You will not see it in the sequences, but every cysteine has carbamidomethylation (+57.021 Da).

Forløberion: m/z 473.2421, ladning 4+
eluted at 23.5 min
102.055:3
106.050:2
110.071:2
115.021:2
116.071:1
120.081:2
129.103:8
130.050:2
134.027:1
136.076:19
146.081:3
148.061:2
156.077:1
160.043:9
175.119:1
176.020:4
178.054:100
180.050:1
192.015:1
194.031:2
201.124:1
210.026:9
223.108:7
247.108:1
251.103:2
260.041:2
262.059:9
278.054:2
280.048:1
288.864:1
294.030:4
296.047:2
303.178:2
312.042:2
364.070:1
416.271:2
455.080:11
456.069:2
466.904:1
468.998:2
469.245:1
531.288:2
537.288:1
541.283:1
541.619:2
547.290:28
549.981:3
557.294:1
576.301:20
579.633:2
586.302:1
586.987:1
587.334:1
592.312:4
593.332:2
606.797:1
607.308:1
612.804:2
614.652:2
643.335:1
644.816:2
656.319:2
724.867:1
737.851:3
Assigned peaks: 547.29: y14^3; 576.30: y15^3; 136.08: Y immonium; 223.11: a2; 102.06: E immonium; 737.85: b13^2; 303.18: y2; 251.10: b2; 531.29: y4; 644.82: b11^2; 175.12: y1; 537.29: y9^2; 643.34: y11^2
Potential peptides:
#1 YSPRTPDRVSEADIQR, probability 99%
Modified residues: none | Calculated mass: 1888.9391 Da | Share of listed intensity explained: 29% | Cleavages seen: 9 of 15 | Protein: Neuroendocrine protein 7B2 (SCG5, P05408) | Neutral mass: 1888.939 Da | Order not fixed by the main ion series: P3-T5, P6-D7, R8-E11

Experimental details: Origin (species): Homo sapiens. Sample details: genotype: wild type. Protease: none. The measurements were made on Orbitrap Exploris 480.